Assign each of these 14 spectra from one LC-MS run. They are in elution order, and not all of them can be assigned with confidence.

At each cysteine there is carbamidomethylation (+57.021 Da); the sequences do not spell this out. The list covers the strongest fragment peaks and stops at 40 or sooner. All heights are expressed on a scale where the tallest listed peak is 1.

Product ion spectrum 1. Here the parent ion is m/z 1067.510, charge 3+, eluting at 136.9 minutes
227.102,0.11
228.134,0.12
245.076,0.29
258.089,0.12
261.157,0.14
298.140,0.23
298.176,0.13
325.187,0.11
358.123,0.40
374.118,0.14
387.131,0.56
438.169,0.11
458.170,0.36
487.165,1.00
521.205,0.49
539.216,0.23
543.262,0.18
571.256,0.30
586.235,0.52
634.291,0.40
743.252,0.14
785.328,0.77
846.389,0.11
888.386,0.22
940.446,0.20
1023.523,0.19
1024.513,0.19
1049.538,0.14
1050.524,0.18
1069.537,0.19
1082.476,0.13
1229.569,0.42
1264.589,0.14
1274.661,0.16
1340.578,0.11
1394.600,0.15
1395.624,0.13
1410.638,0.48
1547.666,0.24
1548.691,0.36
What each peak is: -
Top hit: none found
Observed mass: 3199.508 Da

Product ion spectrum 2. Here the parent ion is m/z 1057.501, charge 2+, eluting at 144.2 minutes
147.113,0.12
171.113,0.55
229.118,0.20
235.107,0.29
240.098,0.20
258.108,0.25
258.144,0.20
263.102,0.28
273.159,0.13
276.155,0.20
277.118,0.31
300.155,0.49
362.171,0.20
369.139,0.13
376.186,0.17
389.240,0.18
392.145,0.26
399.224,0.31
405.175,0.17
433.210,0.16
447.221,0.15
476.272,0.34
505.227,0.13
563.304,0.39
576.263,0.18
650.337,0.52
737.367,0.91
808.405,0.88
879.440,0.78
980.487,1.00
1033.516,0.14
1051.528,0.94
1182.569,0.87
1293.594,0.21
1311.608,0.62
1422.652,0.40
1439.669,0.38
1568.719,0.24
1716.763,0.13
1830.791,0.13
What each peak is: -
Top hit: unknown
Observed mass: 2112.987 Da

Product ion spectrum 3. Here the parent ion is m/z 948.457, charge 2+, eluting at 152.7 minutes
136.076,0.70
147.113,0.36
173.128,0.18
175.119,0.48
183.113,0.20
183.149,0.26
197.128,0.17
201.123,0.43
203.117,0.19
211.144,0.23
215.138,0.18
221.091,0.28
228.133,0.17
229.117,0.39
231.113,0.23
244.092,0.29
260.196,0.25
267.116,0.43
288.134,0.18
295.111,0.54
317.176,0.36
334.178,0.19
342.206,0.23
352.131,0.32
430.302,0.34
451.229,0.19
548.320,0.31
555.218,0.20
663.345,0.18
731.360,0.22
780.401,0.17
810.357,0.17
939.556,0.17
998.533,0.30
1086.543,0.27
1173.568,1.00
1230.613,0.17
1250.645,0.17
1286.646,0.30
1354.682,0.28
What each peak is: -
Top hit: unassigned
Observed mass: 1894.899 Da

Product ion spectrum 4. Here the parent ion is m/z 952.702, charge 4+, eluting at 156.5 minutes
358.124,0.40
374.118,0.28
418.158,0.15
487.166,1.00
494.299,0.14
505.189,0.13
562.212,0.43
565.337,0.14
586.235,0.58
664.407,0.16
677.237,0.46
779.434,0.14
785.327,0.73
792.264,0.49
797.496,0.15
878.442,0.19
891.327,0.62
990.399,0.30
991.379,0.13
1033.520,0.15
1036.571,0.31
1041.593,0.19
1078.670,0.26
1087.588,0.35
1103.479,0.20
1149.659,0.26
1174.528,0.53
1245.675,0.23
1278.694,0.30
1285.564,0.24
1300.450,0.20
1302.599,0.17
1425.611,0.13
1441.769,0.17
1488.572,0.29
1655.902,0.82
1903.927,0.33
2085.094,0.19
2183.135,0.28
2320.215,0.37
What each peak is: 494.30 is y4, 565.34 is y5, 664.41 is y6, 779.43 is y7, 1036.57 is y9, 1149.66 is y10, 1245.68 is y23 2+, 1278.69 is y11, 1300.45 is b11-H2O, 1441.77 is y12, 1488.57 is b13, 2183.14 is y20, 2320.22 is y21
Top hit: NADMHEDM(ox)QETAVHTAAAALDKYEIEKDVAAYIK
Confidence: 60%
Next best: NADM(ox)HEDMQETAVHTAAAALDKYEIEKDVAAYIK, 30%
Positional isomers that this scan does not fully resolve.
Protein: Probable dynein light chain (Q94748) | Observed mass: 3806.779 Da

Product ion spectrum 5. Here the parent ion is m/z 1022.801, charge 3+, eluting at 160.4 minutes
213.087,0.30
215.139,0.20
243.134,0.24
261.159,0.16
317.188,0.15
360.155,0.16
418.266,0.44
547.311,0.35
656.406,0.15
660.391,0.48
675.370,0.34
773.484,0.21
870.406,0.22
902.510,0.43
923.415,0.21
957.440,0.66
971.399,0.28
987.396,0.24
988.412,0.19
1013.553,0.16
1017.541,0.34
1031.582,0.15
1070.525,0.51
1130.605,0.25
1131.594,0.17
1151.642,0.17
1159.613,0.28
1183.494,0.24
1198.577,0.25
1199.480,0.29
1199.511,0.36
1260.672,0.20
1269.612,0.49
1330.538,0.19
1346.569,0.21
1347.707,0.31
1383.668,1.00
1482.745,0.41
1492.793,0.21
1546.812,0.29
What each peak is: 360.16 is PDF internal, 418.27 is y4, 547.31 is y5, 660.39 is y6, 773.48 is y7, 902.51 is y8, 987.40 is b9, 1013.55 is y9-NH3, 1159.61 is y10, 1199.48 is b11, 1260.67 is y11, 1346.57 is b12, 1347.71 is y12
Top hit: MM(ox)SGIHQDAPDFIEMSTEQEILETGIK
Confidence: 35%
Next best: MMSGIHQDAPDFIEM(ox)STEQEILETGIK, 30%; M(ox)MSGIHQDAPDFIEMSTEQEILETGIK, 25%
Positional isomers that this scan does not fully resolve.
Protein: ATP synthase subunit beta (A0A3Q0KEM2) | Observed mass: 3065.381 Da

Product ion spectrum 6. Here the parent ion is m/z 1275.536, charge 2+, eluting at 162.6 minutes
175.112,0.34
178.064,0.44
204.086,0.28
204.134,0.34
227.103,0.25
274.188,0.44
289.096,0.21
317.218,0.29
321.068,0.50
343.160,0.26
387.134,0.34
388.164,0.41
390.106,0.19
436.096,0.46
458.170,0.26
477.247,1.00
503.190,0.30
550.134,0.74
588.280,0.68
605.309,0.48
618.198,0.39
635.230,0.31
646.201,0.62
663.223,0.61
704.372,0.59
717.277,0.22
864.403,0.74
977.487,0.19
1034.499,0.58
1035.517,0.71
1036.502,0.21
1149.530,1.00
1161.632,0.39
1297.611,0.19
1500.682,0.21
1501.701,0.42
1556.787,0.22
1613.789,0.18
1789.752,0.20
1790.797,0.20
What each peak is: -
Top hit: unknown
Observed mass: 2549.057 Da

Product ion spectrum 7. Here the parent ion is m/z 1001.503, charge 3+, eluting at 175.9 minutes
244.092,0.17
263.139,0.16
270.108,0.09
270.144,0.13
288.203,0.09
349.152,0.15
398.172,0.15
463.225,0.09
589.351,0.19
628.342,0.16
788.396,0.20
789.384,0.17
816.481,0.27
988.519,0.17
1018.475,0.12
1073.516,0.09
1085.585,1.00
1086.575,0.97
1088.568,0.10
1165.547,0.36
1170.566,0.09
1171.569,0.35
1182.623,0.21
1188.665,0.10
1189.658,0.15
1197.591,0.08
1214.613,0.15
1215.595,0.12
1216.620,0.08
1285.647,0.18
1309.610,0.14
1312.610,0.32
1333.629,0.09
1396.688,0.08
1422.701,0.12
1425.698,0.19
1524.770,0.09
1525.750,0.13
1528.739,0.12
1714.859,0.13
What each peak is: -
Top hit: unassigned
Observed mass: 3001.487 Da

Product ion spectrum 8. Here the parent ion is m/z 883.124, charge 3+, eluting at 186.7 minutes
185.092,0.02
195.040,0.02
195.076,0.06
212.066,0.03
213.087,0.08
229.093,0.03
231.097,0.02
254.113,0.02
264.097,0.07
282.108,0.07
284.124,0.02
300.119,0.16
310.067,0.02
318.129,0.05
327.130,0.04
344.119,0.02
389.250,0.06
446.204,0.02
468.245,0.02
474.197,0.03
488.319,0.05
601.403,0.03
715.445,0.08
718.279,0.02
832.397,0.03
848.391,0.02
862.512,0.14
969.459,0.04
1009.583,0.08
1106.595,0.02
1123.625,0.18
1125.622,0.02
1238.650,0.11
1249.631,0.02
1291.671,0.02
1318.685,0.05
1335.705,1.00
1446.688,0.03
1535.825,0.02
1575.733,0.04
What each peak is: -
Top hit: no confident match
Observed mass: 2646.350 Da
Part of the spectrum fits: ETSLPDNFFNLVTLR (2+), giving 231.10 is b2, 318.13 is b3, 389.25 is y3, 488.32 is y4, 601.40 is y5, 715.45 is y6, 862.51 is y7, 1009.58 is y8, 1123.63 is y9, 1238.65 is y10, 1335.71 is y11, 1535.83 is y13

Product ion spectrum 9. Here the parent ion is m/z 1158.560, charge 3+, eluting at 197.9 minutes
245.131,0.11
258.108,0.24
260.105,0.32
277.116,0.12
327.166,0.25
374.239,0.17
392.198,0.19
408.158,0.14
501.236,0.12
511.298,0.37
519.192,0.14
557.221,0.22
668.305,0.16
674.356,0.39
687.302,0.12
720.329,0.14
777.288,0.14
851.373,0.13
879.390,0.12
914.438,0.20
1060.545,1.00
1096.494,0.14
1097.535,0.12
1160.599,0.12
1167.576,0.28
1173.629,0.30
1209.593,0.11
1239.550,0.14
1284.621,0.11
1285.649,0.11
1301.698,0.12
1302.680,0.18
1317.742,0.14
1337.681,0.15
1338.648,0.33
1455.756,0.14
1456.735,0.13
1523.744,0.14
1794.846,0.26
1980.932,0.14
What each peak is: 327.17 is PTGA internal, 374.24 is y3, 392.20 is FMI internal, 408.16 is EFM internal, 511.30 is y4, 674.36 is y5, 720.33 is b6, 851.37 is b7, 1060.55 is y9, 1173.63 is y10, 1301.70 is y11, 1455.76 is y13-CH4SO
Top hit: LAMQEFMILPTGASSFTEAM(ox)QIGTEVYHNLK
Confidence: 80%
Next best: LAMQEFM(ox)ILPTGASSFTEAMQIGTEVYHNLK, 10%
Positional isomers that this scan does not fully resolve.
Observed mass: 3472.658 Da

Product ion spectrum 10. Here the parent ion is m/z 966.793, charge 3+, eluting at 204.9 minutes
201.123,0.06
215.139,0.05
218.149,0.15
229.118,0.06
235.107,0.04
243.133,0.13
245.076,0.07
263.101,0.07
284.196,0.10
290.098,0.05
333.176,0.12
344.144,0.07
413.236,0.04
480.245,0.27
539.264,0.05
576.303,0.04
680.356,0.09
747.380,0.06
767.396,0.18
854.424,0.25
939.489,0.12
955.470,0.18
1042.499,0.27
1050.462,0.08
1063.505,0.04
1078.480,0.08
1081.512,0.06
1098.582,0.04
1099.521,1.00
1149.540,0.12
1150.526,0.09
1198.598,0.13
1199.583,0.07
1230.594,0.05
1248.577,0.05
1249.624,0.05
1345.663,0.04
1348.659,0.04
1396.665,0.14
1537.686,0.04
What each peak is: -
Top hit: not identified
Observed mass: 2897.357 Da

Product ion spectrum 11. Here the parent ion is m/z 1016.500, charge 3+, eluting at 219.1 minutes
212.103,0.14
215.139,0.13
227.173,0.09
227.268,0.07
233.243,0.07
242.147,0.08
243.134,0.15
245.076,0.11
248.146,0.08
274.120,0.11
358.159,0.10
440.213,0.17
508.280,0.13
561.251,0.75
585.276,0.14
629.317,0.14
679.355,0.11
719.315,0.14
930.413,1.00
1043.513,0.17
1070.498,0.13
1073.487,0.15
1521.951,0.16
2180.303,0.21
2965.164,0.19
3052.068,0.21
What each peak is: -
Top hit: unidentified
Observed mass: 3046.478 Da

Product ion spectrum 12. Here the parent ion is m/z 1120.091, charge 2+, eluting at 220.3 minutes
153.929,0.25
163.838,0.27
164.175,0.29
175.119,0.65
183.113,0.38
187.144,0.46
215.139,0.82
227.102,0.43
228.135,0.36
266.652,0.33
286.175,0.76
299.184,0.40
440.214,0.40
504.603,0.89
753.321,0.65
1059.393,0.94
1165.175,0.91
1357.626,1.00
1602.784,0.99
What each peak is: -
Top hit: unidentified
Observed mass: 2238.167 Da

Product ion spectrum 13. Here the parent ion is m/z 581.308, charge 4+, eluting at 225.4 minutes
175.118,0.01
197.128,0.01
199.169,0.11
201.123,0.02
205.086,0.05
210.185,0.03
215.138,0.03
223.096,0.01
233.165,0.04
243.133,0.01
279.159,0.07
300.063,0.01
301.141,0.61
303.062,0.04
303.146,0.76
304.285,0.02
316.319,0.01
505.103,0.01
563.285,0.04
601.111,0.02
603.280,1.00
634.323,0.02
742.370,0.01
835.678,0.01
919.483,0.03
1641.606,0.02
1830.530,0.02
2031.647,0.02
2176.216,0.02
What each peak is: -
Top hit: none found
Observed mass: 2321.203 Da

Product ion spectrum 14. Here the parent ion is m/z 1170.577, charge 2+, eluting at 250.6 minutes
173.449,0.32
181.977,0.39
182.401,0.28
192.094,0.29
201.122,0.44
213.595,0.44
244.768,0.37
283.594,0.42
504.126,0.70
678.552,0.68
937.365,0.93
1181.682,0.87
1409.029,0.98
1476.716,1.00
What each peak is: -
Top hit: not identified
Observed mass: 2339.139 Da

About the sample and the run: The sample was obtained from Schistosoma mansoni. The sample: material: male head; time: adult, 45 days after mouse infection; sex: male. The digesting enzyme was trypsin.